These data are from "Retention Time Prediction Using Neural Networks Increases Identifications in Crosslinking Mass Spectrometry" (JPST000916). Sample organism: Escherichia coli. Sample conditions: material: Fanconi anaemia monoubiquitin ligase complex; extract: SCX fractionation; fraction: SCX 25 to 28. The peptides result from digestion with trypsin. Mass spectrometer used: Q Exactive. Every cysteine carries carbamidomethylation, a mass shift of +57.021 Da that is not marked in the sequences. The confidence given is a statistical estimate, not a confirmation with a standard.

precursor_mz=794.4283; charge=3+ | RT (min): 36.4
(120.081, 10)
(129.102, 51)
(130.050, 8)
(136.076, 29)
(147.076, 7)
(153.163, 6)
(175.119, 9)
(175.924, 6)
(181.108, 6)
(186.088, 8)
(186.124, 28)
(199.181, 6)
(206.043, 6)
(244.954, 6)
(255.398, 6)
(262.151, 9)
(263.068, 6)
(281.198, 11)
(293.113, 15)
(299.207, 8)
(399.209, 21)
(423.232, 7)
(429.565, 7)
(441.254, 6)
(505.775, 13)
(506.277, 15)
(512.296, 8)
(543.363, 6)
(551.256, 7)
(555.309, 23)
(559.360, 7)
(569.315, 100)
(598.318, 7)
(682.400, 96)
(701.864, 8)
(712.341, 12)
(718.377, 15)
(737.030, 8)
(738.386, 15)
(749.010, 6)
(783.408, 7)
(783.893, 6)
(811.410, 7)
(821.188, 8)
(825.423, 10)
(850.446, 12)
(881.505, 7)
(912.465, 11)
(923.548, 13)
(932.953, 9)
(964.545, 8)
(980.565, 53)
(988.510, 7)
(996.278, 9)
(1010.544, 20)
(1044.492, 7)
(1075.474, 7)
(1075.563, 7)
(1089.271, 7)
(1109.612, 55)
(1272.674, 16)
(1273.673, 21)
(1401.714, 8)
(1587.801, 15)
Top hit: GKLFLGHGAEVYEGQIIGIHSR (confidence 0.99)
PTMs: none
Molecular formula: C108H169N31O30
Theoretical neutral mass: 2380.2652 Da
Explained intensity: 65%
Bonds covered: 15 of 21
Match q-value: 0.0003
Protein match: Large ribosomal subunit assembly factor BipA (bipA, P0A3B3)
Protein's organism: Escherichia coli
Neutral mass: 2380.263 Da
Order not shown by the fragments: G1-K2, F4-L5, G6-A9, Q15-I16
Ions assigned:
* 569.32 = y5
* 682.40 = y6
* 1109.61 = b11
* 980.57 = y9
* 136.08 = Y immonium
* 186.12 = b2
* 555.31 = b11(2+)
* 399.21 = y3
* 1273.67 = b12 iso1
* 1010.54 = b10
* 1272.67 = b12
* 506.28 = b10(2+) iso1
* 293.11 = internal-YE
* 505.78 = b10(2+)
* 923.55 = y8
* 850.45 = b16(2+)
* 281.20 = b3-18
* 120.08 = F immonium
* 175.12 = y1
* 262.15 = y2
* 186.09 = internal-GQ
* 299.21 = b3
* 512.30 = y4
* 1401.71 = b13
* 881.51 = b9
* 559.36 = b5
* 441.25 = b9(2+)